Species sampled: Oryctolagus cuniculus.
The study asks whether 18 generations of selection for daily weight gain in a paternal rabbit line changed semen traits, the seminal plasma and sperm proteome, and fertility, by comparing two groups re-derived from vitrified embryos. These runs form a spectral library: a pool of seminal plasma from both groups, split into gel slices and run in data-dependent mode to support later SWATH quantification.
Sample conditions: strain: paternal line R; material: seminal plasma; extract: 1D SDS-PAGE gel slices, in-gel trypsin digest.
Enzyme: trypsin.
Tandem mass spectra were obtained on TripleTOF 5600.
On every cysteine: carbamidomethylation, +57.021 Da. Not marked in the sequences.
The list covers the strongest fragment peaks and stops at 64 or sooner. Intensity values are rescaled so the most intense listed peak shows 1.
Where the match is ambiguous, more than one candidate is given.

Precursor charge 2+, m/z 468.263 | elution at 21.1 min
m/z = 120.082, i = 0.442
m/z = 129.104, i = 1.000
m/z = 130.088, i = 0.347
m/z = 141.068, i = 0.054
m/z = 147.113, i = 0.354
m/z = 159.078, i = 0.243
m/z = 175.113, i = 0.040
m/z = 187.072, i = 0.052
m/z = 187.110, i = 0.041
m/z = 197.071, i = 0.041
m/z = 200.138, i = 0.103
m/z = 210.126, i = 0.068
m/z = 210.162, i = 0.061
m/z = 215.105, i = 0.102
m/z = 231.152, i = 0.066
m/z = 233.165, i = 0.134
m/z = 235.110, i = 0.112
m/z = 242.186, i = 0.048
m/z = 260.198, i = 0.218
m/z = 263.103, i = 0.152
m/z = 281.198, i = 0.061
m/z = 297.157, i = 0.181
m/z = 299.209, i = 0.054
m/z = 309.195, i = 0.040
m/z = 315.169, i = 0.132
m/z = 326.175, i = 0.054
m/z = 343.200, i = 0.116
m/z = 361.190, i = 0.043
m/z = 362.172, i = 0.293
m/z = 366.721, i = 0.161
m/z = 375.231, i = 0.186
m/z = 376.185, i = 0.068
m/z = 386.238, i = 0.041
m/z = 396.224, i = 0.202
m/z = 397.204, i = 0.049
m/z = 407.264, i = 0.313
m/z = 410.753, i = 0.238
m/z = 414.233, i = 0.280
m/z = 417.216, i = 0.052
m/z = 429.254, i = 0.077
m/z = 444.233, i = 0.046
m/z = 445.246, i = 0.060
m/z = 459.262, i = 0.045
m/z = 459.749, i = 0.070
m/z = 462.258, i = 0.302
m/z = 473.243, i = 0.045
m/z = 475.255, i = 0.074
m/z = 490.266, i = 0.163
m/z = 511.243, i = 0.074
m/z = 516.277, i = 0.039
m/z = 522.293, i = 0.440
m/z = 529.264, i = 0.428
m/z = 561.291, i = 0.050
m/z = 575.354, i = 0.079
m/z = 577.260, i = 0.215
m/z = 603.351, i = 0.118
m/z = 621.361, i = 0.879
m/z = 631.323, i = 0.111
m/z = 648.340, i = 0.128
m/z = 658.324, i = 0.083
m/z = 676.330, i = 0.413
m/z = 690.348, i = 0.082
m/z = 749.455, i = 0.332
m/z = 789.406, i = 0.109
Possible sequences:
#1 DAKVDFIK, near certain, 99%
Modifications: none
Chemical formula: C43H70N10O13
Theoretical neutral mass: 934.5124 Da
Matched intensity: 82%
Bonds covered: 7 of 7
Neutral mass: 934.511 Da
Fragment ions: 120.082 = imm. F, 129.104 = y1-18, 130.088 = y1-17, 147.113 = y1, 159.078 = a2, 187.072 = b2, 200.138 = int. AK, 235.110 = int. DF-28, 242.186 = y2-18, 260.198 = y2, 263.103 = int. DF, 297.157 = b3-18, 299.209 = int. AKV, 315.169 = b3, 343.200 = int. KVD, 362.172 = int. VDF, 366.721 = y6-17(2+), 375.231 = y6(2+), 376.185 = int. DFI, 386.238 = a4, 396.224 = b4-18, 397.204 = b4-17, 407.264 = y3, 410.753 = y7(2+), 414.233 = b4, 459.262 = parent-18(2+), 459.749 = parent-17(2+), 475.255 = int. VDFI, 490.266 = int. KVDF, 511.243 = b5-18, 522.293 = y4, 529.264 = b5, 603.351 = y5-18, 621.361 = y5, 648.340 = a6, 658.324 = b6-18, 676.330 = b6, 749.455 = y6, 789.406 = b7